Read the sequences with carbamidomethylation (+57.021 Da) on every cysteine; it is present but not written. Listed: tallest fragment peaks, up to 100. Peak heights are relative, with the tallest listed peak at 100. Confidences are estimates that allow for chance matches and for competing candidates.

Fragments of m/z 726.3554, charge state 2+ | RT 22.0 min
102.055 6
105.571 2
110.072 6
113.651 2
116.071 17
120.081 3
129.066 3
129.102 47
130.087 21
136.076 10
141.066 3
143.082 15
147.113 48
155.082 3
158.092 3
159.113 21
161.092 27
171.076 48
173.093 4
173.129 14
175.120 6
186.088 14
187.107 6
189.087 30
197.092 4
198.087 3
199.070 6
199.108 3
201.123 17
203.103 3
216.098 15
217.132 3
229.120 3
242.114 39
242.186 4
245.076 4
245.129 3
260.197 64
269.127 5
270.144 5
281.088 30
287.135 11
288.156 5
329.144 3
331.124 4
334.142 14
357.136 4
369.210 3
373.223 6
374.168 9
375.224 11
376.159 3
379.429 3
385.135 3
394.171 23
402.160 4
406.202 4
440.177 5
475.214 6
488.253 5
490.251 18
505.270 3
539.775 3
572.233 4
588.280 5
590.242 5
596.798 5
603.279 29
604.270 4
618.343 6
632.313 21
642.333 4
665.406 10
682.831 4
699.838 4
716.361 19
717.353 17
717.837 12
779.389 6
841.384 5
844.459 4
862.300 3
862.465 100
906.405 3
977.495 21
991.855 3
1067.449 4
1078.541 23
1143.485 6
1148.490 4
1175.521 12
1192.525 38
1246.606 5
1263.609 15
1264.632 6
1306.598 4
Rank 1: STANTDPFKDDLK (confidence 99%)
PTMs: none
Precursor mass error: +1.6 ppm
Explained intensity: 67%
Bond coverage: 10 of 12
Protein match: Gamma-tubulin complex component 2 (TUBGCP2, Q9BSJ2)
Observed mass: 1450.696 Da
Order not fixed by the main ion series: S1-T2, P7-F8
Peaks accounted for: 120.081 is imm(F), 129.102 is y1-H2O, 130.087 is y1-NH3, 147.113 is y1, 155.082 is TA-H2O internal, 158.092 is AN-CO internal, 161.092 is a2, 171.076 is b2-H2O, 173.093 is TA internal, 186.088 is AN internal, 189.087 is b2, 198.087 is NT-H2O internal, 201.123 is DL-CO internal, 216.098 is NT internal, 217.132 is PF-CO internal, 229.120 is DL internal, 242.114 is b3-H2O, 242.186 is y2-H2O, 245.129 is PF internal, 260.197 is y2, 269.127 is TAN-H2O internal, 287.135 is TAN internal, 331.124 is NTD internal, 373.223 is PFK internal, 374.168 is b4, 375.224 is y3, 402.160 is ANTD internal, 475.214 is b5, 488.253 is DPFK internal, 490.251 is y4, 539.775 is y9 2+, 572.233 is b6-H2O, 588.280 is y10-NH3 2+, 590.242 is b6, 596.798 is y10 2+, 603.279 is PFKDD internal, 618.343 is y5, 632.313 is y11 2+, 716.361 is PFKDDL internal, 717.353 is parent-H2O 2+, 717.837 is parent-NH3 2+, 844.459 is y7-H2O, 862.465 is y7, 977.495 is y8, 1078.541 is y9, 1246.606 is y11-NH3

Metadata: The sample under study is from Homo sapiens. Recorded for this sample: run type: fraction series; strain: Hep3B; material: cells; health: hepatocellular carcinoma; method: Q Exactive, data-dependent LC-MS/MS; fraction: fraction 18. Precursors were fragmented using HCD.